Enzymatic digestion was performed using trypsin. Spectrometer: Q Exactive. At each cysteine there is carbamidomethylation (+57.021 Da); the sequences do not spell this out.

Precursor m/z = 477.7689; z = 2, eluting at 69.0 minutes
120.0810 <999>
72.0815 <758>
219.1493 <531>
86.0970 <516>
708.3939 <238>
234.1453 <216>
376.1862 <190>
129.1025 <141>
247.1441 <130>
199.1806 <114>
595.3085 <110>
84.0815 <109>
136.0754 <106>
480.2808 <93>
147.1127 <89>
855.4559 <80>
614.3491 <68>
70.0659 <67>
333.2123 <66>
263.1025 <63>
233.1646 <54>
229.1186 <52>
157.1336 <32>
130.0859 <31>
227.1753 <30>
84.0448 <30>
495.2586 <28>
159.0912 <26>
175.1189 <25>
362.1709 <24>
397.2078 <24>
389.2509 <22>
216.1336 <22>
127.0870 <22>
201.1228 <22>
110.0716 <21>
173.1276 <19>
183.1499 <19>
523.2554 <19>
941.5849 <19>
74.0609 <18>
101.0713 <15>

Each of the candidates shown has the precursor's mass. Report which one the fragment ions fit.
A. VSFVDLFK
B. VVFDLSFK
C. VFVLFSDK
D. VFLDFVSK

D, peptide VFLDFVSK.

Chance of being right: 99%
Peaks accounted for:
mz,ion
120.08,immonium F
72.08,immonium V
219.15,a2
86.10,immonium L/I
708.39,y6
234.15,y2
376.19,int(FLD)
129.10,y1-18
247.14,b2
595.31,y5
84.08,immonium K-17
480.28,y4
147.11,y1
855.46,y7
333.21,y3
263.10,int(DF)
229.12,int(LD)
130.09,y1-17
362.17,int(DFV)
216.13,y2-18
201.12,int(LD-28)
523.26,int(FLDF)